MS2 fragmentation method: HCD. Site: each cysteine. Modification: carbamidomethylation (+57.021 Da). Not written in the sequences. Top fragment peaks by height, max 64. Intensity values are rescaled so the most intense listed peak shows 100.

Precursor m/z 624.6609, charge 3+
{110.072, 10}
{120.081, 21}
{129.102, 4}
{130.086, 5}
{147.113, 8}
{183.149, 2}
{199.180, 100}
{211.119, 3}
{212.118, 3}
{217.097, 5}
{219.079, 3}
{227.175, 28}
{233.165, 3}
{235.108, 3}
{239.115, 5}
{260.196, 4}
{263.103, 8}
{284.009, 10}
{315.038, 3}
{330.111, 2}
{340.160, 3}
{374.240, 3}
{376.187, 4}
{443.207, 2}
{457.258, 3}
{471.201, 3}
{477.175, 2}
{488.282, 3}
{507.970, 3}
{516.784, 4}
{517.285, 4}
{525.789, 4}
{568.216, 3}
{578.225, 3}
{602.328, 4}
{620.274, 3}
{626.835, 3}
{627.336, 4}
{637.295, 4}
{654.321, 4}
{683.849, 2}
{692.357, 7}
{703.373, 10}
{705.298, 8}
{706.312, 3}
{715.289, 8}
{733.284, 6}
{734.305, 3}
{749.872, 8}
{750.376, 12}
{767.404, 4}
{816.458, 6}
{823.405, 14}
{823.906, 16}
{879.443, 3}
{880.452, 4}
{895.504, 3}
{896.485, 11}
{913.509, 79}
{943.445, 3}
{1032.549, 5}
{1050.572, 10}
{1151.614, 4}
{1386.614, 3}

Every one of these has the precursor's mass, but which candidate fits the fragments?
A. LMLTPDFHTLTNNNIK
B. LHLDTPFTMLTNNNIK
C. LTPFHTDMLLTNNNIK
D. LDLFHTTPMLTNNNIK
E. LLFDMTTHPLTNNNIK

E. Compare the matched b and y ions: 8 for A, 8 for B, 9 for C, 9 for D and 17 for E.

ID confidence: 99%
What each peak is: 110.07 -> H immonium; 120.08 -> F immonium; 129.10 -> y1-H2O+; 130.09 -> y1-NH3+; 147.11 -> y1+; 199.18 -> a2+; 211.12 -> int TH-CO; 227.18 -> b2+; 235.11 -> int FD-CO; 239.12 -> int TH; 260.20 -> y2+; 263.10 -> int FD; 340.16 -> int TTH; 374.24 -> b3+; 376.19 -> int LFD; 457.26 -> y8++; 471.20 -> int MTTH; 488.28 -> y4+; 516.78 -> y9-H2O++; 517.29 -> y9-H2O++ 13C; 525.79 -> y9++; 602.33 -> y5+; 626.84 -> y11++; 627.34 -> y11++ 13C; 654.32 -> int PLTNNN; 683.85 -> b12-H2O++; 692.36 -> y12++; 703.37 -> y6+; 749.87 -> b13++; 750.38 -> b13++ 13C; 816.46 -> y7+; 823.41 -> y14++; 823.91 -> y14++ 13C; 895.50 -> y8-H2O+; 896.49 -> y8-NH3+; 913.51 -> y8+; 1032.55 -> y9-H2O+; 1050.57 -> y9+; 1151.61 -> y10+